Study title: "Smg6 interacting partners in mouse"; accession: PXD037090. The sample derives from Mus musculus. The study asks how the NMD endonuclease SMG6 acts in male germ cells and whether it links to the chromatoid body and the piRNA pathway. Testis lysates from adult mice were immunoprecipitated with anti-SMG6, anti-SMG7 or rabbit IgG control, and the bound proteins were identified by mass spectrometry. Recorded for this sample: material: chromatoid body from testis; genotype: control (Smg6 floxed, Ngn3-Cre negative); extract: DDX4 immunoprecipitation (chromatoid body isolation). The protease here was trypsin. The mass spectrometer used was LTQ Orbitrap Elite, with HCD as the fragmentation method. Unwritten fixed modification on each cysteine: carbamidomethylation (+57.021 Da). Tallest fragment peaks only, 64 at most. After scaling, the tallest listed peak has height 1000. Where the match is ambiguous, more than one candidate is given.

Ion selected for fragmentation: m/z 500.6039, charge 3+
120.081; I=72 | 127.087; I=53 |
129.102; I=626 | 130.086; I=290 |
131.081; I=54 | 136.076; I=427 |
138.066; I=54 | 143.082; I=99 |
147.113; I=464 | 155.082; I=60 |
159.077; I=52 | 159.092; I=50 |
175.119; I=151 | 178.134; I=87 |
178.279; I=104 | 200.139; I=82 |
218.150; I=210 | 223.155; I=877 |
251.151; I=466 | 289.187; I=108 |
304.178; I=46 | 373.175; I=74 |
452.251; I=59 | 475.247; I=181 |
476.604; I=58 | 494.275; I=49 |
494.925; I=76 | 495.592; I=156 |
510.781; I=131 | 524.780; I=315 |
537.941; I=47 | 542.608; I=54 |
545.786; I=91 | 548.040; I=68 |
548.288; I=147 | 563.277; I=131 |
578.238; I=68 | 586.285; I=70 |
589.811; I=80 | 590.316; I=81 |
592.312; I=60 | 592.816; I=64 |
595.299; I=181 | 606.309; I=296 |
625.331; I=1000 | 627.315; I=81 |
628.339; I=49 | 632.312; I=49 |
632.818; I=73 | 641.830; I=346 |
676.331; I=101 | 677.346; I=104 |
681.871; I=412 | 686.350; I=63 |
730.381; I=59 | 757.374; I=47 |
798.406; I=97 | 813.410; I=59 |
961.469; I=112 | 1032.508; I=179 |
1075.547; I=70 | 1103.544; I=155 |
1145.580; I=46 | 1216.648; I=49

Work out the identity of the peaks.
y1 +K 147.113, y2 +A 218.150, y3 +A 289.187, y4 +Y 452.251, y10(2+) 589.811, y11(2+) +A 625.331, y12(2+) +I 681.871, b2 +HI 251.151, b8(2+) 475.247, b9(2+) +V 524.780, b10(2+) +Y 606.309, b11(2+) +A 641.830, b12(2+) +A 677.346, y1-H2O 129.102, y1-NH3 130.086, y2-H2O 200.139, b3-H2O 304.178, a2 223.155, precursor-NH3(3+) 494.925, internal AA 143.082, immonium Y 136.076, y10(2+) 13C 590.316

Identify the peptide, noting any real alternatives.
HIAVERDQVYAAK 99%